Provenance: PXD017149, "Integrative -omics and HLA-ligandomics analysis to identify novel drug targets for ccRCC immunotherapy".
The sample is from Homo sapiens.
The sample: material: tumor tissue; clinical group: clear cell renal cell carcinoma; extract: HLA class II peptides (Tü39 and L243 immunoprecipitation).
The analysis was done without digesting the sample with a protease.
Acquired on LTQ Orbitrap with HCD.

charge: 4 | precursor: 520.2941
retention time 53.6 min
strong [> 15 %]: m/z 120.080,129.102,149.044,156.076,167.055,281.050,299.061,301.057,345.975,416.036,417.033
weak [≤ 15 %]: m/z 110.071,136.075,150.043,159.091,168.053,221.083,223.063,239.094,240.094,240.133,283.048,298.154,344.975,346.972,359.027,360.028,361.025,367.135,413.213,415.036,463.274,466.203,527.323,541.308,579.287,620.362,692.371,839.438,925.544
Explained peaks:
* 156.076 = y1
* 413.213 = y3
* 541.308 = y4
* 925.544 = y8
* 463.274 = y8²⁺
* 527.323 = y9²⁺
* 620.362 = y10²⁺
* 367.135 = b3
* 466.203 = b4
* 579.287 = b5
* 692.371 = b6
* 839.438 = b7
* 110.071 = H immonium
* 120.080 = F immonium
* 159.091 = W immonium
Proposed sequence: NDHVLLFWKSLALKEKH (0.99)
Bonds covered: 10 of 16
Residues whose order the peaks leave open: N1-H3, S10-L13, E15-K16